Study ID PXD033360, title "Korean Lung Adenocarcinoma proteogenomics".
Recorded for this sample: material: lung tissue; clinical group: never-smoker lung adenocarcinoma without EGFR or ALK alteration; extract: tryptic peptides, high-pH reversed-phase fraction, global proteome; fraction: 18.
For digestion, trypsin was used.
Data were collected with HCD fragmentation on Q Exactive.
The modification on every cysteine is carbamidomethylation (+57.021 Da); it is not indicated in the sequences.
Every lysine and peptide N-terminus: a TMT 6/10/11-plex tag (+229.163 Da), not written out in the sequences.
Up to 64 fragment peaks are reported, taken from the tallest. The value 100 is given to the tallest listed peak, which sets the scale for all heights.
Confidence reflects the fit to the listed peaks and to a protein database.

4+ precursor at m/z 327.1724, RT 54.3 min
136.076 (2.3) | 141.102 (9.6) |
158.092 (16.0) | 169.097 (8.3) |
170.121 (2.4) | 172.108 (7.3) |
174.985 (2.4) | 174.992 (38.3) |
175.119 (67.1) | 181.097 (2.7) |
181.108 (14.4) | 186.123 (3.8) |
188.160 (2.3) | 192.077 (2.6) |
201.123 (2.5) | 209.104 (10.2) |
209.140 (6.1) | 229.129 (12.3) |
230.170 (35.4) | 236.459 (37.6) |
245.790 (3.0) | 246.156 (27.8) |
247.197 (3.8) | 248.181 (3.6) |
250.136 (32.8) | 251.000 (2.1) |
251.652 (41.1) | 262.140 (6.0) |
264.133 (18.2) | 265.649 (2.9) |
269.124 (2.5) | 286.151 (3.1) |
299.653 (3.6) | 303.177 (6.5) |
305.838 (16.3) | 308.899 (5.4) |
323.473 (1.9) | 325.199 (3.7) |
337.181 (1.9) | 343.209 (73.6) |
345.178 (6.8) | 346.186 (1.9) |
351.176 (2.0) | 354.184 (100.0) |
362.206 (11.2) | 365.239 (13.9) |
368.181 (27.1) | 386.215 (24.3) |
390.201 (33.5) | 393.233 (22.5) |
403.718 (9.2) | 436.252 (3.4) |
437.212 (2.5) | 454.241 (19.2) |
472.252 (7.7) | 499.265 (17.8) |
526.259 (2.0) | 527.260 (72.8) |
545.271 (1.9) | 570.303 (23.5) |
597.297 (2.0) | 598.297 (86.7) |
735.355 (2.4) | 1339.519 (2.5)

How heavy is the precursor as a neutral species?
1304.660 Da, where the mass equals 4 times (m/z − 1.00728).

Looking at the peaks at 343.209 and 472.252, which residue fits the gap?
Observed 129.043, residue mass 129.043, matched to glutamate (E).

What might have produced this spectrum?
* CHAHVEPAR	99%

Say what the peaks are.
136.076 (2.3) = ? | 141.102 (9.6) = int. PA-CO |
158.092 (16.0) = y1-NH3 | 169.097 (8.3) = int. PA |
170.121 (2.4) = ? | 172.108 (7.3) = y3(2+) |
174.985 (2.4) = ? | 174.992 (38.3) = ? |
175.119 (67.1) = y1 | 181.097 (2.7) = ? |
181.108 (14.4) = int. HA-CO | 186.123 (3.8) = ? |
188.160 (2.3) = ? | 192.077 (2.6) = ? |
201.123 (2.5) = ? | 209.104 (10.2) = int. HA |
209.140 (6.1) = ? | 229.129 (12.3) = y2-NH3 |
230.170 (35.4) = tag ion | 236.459 (37.6) = ? |
245.790 (3.0) = b4(3+) | 246.156 (27.8) = y2 |
247.197 (3.8) = ? | 248.181 (3.6) = ? |
250.136 (32.8) = ? | 251.000 (2.1) = ? |
251.652 (41.1) = ? | 262.140 (6.0) = ? |
264.133 (18.2) = b2(2+) | 265.649 (2.9) = ? |
269.124 (2.5) = ? | 286.151 (3.1) = ? |
299.653 (3.6) = b3(2+) | 303.177 (6.5) = ? |
305.838 (16.3) = ? | 308.899 (5.4) = ? |
323.473 (1.9) = ? | 325.199 (3.7) = y3-H2O |
337.181 (1.9) = ? | 343.209 (73.6) = y3 |
345.178 (6.8) = ? | 346.186 (1.9) = ? |
351.176 (2.0) = ? | 354.184 (100.0) = ? |
362.206 (11.2) = a1 | 365.239 (13.9) = ? |
368.181 (27.1) = b4(2+) | 386.215 (24.3) = ? |
390.201 (33.5) = b1 | 393.233 (22.5) = ? |
403.718 (9.2) = ? | 436.252 (3.4) = ? |
437.212 (2.5) = int. AHVE | 454.241 (19.2) = y4-H2O |
472.252 (7.7) = y4 | 499.265 (17.8) = a2 |
526.259 (2.0) = ? | 527.260 (72.8) = b2 |
545.271 (1.9) = ? | 570.303 (23.5) = a3 |
597.297 (2.0) = ? | 598.297 (86.7) = b3 |
735.355 (2.4) = b4 | 1339.519 (2.5) = ?

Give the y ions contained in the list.
y1, y2, y3 and y4.

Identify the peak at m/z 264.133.
The identity of the m/z 264.133 peak is b2(2+): the first 2 residues (CH), charge 2+.

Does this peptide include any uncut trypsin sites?
No missed sites.